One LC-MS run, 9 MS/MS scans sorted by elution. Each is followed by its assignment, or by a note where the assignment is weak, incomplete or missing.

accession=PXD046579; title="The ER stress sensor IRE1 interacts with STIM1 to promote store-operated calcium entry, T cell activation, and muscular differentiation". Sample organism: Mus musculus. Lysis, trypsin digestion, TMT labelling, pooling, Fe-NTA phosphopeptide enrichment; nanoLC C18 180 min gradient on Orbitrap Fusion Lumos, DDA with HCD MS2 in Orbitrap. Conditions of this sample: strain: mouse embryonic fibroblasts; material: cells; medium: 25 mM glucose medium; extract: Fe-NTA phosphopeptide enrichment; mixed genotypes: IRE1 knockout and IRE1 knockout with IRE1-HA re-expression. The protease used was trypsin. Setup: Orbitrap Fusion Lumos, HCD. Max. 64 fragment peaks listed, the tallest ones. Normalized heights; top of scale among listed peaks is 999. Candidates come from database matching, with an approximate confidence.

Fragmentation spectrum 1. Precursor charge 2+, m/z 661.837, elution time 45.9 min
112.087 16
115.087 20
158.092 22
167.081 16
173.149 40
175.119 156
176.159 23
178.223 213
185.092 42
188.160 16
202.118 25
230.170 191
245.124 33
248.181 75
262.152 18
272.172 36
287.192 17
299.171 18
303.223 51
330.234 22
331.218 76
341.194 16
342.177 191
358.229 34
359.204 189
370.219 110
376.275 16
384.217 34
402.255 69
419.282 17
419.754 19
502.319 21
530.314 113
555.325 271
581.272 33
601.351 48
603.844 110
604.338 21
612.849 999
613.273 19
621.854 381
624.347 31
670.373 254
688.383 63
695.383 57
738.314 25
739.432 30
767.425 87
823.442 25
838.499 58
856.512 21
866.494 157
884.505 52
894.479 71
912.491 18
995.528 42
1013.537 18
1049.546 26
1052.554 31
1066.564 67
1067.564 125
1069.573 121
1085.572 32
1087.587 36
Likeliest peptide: (tmt)-TAQAS(ph)PVPSR [99%]
Formula: C50[13C]4H93N15[15N]O20P | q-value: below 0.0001
Peak labels:
- 175.119: y1
- 262.152: y2
- 359.204: y3
- 555.325: y5
- 331.218: b1
- 402.255: b2
- 530.314: b3
- 601.351: b4
- 158.092: y1-17
- 245.124: y2-17
- 341.194: y3-18
- 342.177: y3-17
- 624.347: y6-98
- 695.383: y7-98
- 823.442: y8-98
- 894.479: y9-98
- 670.373: b5-98
- 767.425: b6-98
- 866.494: b7-98
- 303.223: a1
- 502.319: a3
- 612.849: prec-98^2+
- 167.081: internal PS-18
- 185.092: internal PS
- 112.087: imm. R-17
- 230.170: intact tag

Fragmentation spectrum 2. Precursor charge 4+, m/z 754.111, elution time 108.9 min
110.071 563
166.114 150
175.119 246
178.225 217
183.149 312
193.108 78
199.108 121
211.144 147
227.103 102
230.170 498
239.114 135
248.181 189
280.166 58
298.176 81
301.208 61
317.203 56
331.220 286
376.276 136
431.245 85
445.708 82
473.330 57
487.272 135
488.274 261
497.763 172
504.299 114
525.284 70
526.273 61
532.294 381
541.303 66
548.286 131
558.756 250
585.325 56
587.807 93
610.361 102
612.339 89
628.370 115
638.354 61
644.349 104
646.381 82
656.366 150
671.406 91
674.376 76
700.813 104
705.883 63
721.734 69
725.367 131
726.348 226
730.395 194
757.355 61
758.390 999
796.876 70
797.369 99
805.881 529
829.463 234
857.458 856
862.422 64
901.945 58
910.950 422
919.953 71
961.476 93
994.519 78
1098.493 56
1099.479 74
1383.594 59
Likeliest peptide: (tmt)-SNTPEVHTPLPISQS(ph)PENESNDRR [80%] / (tmt)-SNTPEVHTPLPIS(ph)QSPENESNDRR [20%]
Peak labels (top candidate):
- 175.119: y1
- 331.220: y2
- 166.114: y2^2+
- 445.708: y7^2+
- 558.756: y9^2+
- 317.203: b1
- 431.245: b2
- 532.294: b3
- 758.390: b5
- 857.458: b6
- 994.519: b7
- 497.763: b7^2+
- 548.286: b8^2+
- 1098.493: y9-18
- 1099.479: y9-17
- 700.813: y12-98^2+
- 757.355: y13-98^2+
- 805.881: y14-98^2+
- 862.422: y15-98^2+
- 910.950: y16-98^2+
- 961.476: y17-98^2+
- 587.807: b9-18^2+
- 644.349: b10-18^2+
- 504.299: a3
- 730.395: a5
- 829.463: a6
- 183.149: internal PL-28
- 199.108: internal TP
- 211.144: internal PL
- 227.103: internal PE
- 239.114: internal HT
- 280.166: internal PIS-18
- 298.176: internal PIS
- 110.071: imm. H
- 230.170: intact tag

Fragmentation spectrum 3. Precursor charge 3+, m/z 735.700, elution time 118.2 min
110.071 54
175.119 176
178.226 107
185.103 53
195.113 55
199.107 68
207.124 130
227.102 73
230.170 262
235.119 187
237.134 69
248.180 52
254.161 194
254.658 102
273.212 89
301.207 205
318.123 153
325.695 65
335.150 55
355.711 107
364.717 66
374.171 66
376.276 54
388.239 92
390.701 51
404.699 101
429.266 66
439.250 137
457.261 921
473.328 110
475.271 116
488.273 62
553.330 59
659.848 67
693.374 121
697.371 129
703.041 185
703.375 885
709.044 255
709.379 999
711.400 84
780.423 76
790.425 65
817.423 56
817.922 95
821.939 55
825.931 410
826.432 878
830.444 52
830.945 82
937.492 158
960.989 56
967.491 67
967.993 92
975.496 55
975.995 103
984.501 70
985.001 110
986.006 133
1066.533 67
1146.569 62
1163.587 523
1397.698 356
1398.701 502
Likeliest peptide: (tmt)-ASS(ph)PRPHPEFLQTLC(cam)R [99%]
Formula: C90[13C]4H151N27[15N]O29PS | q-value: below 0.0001
Peak labels:
- 175.119: y1
- 335.150: y2
- 790.425: y6
- 937.492: y7
- 1066.533: y8
- 1163.587: y9
- 1397.698: y11
- 825.931: y13^2+
- 301.207: b1
- 388.239: b2
- 404.699: b5^2+
- 318.123: y2-17
- 1146.569: y9-17
- 817.423: y13-17^2+
- 457.261: b3-98
- 355.711: b5-98^2+
- 830.444: b13-98^2+
- 273.212: a1
- 703.041: prec-98^3+
- 374.171: internal PEF
- 488.273: internal PRPH
- 110.071: imm. H
- 230.170: intact tag
- 817.922: y13-17^2+ M+1
- 830.945: b13-98^2+ M+1
- 1398.701: y11 M+1

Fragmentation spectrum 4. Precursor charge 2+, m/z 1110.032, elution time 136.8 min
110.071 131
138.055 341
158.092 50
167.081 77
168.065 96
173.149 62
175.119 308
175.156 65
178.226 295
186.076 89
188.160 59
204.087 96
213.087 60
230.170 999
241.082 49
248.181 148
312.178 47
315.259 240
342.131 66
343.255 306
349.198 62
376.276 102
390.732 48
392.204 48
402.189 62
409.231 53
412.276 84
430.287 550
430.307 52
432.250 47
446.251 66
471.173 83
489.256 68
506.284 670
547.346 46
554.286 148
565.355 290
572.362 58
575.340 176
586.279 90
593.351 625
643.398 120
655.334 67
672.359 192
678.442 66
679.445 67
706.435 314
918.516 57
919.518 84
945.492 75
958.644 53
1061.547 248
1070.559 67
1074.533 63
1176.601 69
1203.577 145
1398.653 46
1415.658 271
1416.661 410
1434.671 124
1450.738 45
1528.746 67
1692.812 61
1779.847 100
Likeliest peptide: (tmt)-ISYIPDEEVSSPS(ph)PPHR [85%] / (tmt)-ISYIPDEEVSS(ph)PSPPHR [10%]
Formula: C92[13C]4H149N23[15N]O34P
Peak labels (top candidate):
- 175.119: y1
- 312.178: y2
- 409.231: y3
- 506.284: y4
- 343.255: b1
- 430.287: b2
- 593.351: b3
- 706.435: b4
- 918.516: b6
- 1176.601: b8
- 158.092: y1-17
- 392.204: y3-17
- 489.256: y4-17
- 672.359: y6-98
- 945.492: y9-98
- 1074.533: y10-98
- 1203.577: y11-98
- 1415.658: y13-98
- 412.276: b2-18
- 575.340: b3-18
- 315.259: a1
- 565.355: a3
- 678.442: a4
- 213.087: internal PD
- 342.131: internal PDE
- 471.173: internal PDEE
- 110.071: imm. H
- 230.170: intact tag
- 1416.661: y13-98 M+1

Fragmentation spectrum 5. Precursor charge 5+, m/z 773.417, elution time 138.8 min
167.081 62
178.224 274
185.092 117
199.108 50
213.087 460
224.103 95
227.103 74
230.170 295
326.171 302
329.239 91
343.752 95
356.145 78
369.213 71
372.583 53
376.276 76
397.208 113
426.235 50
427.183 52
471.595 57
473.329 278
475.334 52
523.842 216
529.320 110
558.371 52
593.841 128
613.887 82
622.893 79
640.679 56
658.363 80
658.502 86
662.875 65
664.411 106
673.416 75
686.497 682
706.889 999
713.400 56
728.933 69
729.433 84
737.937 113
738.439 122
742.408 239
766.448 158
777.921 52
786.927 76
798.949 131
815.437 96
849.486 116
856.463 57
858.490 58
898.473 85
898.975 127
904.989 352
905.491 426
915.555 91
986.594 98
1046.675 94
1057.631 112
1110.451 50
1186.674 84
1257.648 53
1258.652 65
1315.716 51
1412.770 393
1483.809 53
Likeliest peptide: (tmt)-VK(tmt)PPPS(ph)PTTEGPSLQPDLAPEEAAGTQRPK(tmt) [99%]
Formula: C159[13C]12H280N40[15N]3O55P
Peak labels:
- 376.276: y1
- 473.329: y2
- 915.555: y6
- 986.594: y7
- 1057.631: y8
- 529.320: y8^2+
- 1186.674: y9
- 593.841: y9^2+
- 1315.716: y10
- 658.363: y10^2+
- 1412.770: y11
- 706.889: y11^2+
- 471.595: y11^3+
- 1483.809: y12
- 742.408: y12^2+
- 798.949: y13^2+
- 856.463: y14^2+
- 904.989: y15^2+
- 329.239: b1
- 686.497: b2
- 343.752: b2^2+
- 786.927: b10^2+
- 815.437: b11^2+
- 1046.675: b6-98
- 523.842: b6-98^2+
- 622.893: b8-98^2+
- 662.875: b8-18^2+
- 673.416: b9-98^2+
- 713.400: b9-18^2+
- 737.937: b10-98^2+
- 777.921: b10-18^2+
- 766.448: b11-98^2+
- 858.490: b13-98^2+
- 898.473: b13-18^2+
- 658.502: a2
- 167.081: internal PS-18
- 185.092: internal PS
- 199.108: internal PT
- 213.087: internal PD
- 227.103: internal PE
- 326.171: internal PDL
- 356.145: internal PEE
- 397.208: internal PDLA
- 426.235: internal PSLQ
- 427.183: internal APEE
- 230.170: intact tag
- 738.439: b10-98^2+ M+1
- 898.975: b13-18^2+ M+1
- 905.491: y15^2+ M+1

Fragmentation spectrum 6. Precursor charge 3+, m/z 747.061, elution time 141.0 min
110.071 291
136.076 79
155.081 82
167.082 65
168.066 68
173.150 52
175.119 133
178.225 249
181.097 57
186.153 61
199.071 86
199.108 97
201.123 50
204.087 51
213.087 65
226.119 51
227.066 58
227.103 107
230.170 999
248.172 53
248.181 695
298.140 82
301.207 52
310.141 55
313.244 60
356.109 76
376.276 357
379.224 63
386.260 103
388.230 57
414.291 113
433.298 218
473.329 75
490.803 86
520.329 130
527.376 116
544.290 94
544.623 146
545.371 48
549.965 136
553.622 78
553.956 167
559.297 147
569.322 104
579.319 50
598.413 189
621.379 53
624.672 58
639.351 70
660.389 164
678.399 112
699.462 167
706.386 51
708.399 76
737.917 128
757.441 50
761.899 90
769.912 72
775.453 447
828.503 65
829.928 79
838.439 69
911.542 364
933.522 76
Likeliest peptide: (tmt)-ALLATET(ph)PEASAPGTSGK(tmt) [99%]
Formula: C88[13C]8H162N21[15N]2O35P | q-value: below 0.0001
Peak labels:
- 376.276: y1
- 433.298: y2
- 520.329: y3
- 621.379: y4
- 678.399: y5
- 775.453: y6
- 388.230: y6^2+
- 933.522: y8
- 301.207: b1
- 414.291: b2
- 527.376: b3
- 598.413: b4
- 699.462: b5
- 828.503: b6
- 660.389: y5-18
- 757.441: y6-18
- 379.224: y6-18^2+
- 911.542: b7-98
- 226.119: internal APG
- 298.140: internal PEA
- 230.170: intact tag

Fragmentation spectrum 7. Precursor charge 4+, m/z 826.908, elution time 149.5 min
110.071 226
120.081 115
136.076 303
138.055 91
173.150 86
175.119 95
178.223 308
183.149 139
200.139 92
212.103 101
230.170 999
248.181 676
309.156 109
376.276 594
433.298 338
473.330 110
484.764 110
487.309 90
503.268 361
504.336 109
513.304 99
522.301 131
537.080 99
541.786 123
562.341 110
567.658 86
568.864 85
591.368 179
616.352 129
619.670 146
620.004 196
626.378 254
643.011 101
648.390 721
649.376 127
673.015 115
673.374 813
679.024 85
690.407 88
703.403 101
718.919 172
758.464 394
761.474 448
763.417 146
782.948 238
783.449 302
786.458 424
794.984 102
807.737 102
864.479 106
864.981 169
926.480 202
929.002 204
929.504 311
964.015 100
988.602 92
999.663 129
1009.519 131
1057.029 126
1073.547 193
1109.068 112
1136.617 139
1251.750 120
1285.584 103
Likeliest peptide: (tmt)-TGDLGIPPNPEDRS(ph)PSPEPIYNSEGK(tmt) [45%] / (tmt)-TGDLGIPPNPEDRSPS(ph)PEPIYNSEGK(tmt) [45%]
Peak labels (top candidate):
- 376.276: y1
- 433.298: y2
- 562.341: y3
- 649.376: y4
- 763.417: y5
- 926.480: y6
- 1136.617: y8
- 503.268: b3
- 616.352: b4
- 673.374: b5
- 786.458: b6
- 1057.029: y17-98^2+
- 758.464: a6
- 309.156: internal PPN
- 136.076: imm. Y
- 230.170: intact tag

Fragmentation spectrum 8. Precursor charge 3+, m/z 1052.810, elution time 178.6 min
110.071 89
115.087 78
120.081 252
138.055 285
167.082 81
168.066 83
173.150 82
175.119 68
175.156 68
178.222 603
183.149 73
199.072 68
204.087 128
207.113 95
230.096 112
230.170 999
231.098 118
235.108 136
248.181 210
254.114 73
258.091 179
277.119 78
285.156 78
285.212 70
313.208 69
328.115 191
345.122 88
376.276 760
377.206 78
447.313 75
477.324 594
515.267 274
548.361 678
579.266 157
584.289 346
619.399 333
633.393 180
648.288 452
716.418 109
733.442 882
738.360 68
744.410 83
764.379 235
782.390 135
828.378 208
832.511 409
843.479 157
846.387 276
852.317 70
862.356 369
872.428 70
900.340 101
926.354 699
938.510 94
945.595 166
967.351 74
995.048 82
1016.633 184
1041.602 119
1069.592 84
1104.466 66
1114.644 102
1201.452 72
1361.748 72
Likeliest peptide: (tmt)-M(ox)SDS(ph)PTPC(cam)SGSSFEDTEALVNAATK(tmt) [95%]
Formula: C122[13C]8H209N30[15N]2O52PS2 | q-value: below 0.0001
Peak labels:
- 376.276: y1
- 477.324: y2
- 548.361: y3
- 619.399: y4
- 733.442: y5
- 832.511: y6
- 945.595: y7
- 1016.633: y8
- 1361.748: y11
- 377.206: b1
- 579.266: b3
- 1201.452: b8
- 716.418: y5-17
- 515.267: b3-64
- 648.288: b4-98
- 846.387: b6-98
- 926.354: b6-18
- 207.113: internal SF-28
- 230.096: internal PC(cam)-28
- 231.098: internal TE
- 235.108: internal SF
- 258.091: internal PC(cam)
- 277.119: internal FE
- 285.156: internal VNA
- 345.122: internal PC(cam)S
- 120.081: imm. F
- 230.170: intact tag

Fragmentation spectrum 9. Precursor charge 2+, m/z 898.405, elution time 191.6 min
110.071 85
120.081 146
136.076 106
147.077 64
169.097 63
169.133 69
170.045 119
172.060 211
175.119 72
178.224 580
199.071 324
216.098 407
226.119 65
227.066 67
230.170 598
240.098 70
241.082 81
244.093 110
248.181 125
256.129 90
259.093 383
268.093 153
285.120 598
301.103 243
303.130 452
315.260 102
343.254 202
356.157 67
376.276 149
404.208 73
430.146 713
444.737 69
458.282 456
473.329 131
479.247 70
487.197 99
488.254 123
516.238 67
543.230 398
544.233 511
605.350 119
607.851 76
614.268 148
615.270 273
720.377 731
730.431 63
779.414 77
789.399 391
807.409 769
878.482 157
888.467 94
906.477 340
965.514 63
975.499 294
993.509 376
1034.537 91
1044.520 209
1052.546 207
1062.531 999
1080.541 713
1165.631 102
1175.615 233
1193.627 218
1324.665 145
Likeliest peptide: (tmt)-IDFDSVSSIMASS(ph)Q [95%] / (tmt)-IDFDSVSSIMAS(ph)SQ [5%]
Formula: C70[13C]4H120N16[15N]O30PS | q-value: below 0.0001
Peak labels (top candidate):
- 147.077: y1
- 343.254: b1
- 458.282: b2
- 605.350: b3
- 720.377: b4
- 807.409: b5
- 906.477: b6
- 993.509: b7
- 1080.541: b8
- 1193.627: b9
- 1324.665: b10
- 216.098: y2-98
- 303.130: y3-98
- 789.399: b5-18
- 888.467: b6-18
- 975.499: b7-18
- 1062.531: b8-18
- 1175.615: b9-18
- 315.260: a1
- 779.414: a5
- 878.482: a6
- 965.514: a7
- 1052.546: a8
- 1165.631: a9
- 120.081: imm. F
- 230.170: intact tag